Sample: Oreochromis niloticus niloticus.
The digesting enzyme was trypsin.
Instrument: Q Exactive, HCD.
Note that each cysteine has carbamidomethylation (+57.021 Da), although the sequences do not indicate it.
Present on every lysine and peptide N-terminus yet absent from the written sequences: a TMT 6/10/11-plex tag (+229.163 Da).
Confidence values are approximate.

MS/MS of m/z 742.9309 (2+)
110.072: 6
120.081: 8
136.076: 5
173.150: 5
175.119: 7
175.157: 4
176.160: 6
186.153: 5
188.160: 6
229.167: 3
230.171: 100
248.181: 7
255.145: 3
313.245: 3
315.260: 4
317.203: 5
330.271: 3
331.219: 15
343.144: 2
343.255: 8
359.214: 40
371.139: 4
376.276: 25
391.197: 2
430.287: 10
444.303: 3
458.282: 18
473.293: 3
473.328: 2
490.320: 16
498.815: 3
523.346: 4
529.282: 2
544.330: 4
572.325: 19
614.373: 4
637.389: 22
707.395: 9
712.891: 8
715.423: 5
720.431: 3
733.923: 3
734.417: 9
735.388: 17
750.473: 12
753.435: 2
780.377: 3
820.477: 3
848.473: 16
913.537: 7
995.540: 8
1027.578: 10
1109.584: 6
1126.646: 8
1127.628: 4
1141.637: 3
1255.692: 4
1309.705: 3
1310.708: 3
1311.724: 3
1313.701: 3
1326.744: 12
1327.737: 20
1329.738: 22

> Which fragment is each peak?
y1 +K at 376.276, y2 +N at 490.320, y3 +F at 637.389, y4 +L at 750.473, y5 +Y at 913.537, y6 +N at 1027.578, y7 +V at 1126.646, b1 +E at 359.214, b2 +V at 458.282, b3 +N at 572.325, b4 +Y at 735.388, b5 +L at 848.473, b6 +F at 995.540, b7 +N at 1109.584, y2-NH3 at 473.293, a1 at 331.219, a2 at 430.287, a3 at 544.330, a4 at 707.395, a5 at 820.477, parent-H2O^2 at 733.923, parent-NH3^2 at 734.417, int(NYL) at 391.197, F immonium at 120.081, Y immonium at 136.076, whole tag at 230.171

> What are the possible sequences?
EVNYLFNK
Probability correct: 99%

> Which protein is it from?
Hypoxia up-regulated protein 1 (HYOU1, A0A669BHA9), residues 881 to 888.

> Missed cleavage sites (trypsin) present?
Zero missed sites.

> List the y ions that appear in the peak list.
y1, y2, y3, y4, y5, y6 and y7.